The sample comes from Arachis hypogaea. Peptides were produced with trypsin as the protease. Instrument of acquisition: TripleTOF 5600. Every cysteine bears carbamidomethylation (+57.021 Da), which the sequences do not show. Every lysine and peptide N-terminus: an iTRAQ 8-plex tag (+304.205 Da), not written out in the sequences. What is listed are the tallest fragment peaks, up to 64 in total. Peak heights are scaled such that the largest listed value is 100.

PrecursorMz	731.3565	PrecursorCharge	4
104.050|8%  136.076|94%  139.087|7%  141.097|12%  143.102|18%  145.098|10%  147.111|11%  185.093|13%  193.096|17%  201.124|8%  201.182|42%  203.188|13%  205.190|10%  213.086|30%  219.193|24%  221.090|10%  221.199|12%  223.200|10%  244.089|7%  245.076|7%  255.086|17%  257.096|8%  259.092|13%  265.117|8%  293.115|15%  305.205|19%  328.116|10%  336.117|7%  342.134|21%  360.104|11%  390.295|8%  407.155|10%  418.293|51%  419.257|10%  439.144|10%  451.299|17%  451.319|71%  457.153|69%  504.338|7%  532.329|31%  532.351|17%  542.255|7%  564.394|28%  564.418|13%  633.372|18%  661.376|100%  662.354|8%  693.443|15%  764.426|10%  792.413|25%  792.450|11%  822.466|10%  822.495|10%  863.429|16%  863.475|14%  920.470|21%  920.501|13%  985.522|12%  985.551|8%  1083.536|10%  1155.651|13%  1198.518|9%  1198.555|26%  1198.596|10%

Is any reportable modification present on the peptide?
No, there is none to report.

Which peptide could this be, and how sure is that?
LNEMAGYDPDEDIGLYEEIK
Estimated confidence: 0.99
Other candidates: none

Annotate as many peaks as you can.
661.376: b3
136.076: Imm-Y
451.319: y1
457.153: int DPDE
418.293: b1
532.329: b2
213.086: int DP
564.394: y2
1198.555: b8
792.413: b4
920.470: b6
633.372: a3
193.096: int GY-CO
693.443: y3
863.475: b5
1155.651: y7
259.092: int EE
360.104: int DED
221.090: int GY
764.426: a4
1083.536: b7
822.495: y4
407.155: int AGYD
104.050: Imm-M
390.295: a1
985.551: y5
244.089: int NE
336.117: int GYD
245.076: int DE
504.338: a2

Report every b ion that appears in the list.
b1, b2, b3, b4, b5, b6, b7 and b8.

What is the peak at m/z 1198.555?
m/z 1198.555 is b8: the first 8 residues (LNEMAGYD), charge 1+.

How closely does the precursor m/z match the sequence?
The m/z should be 731.3689 in theory, so the error is -17.0 ppm.

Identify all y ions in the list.
y1, y2, y3, y4, y5 and y7.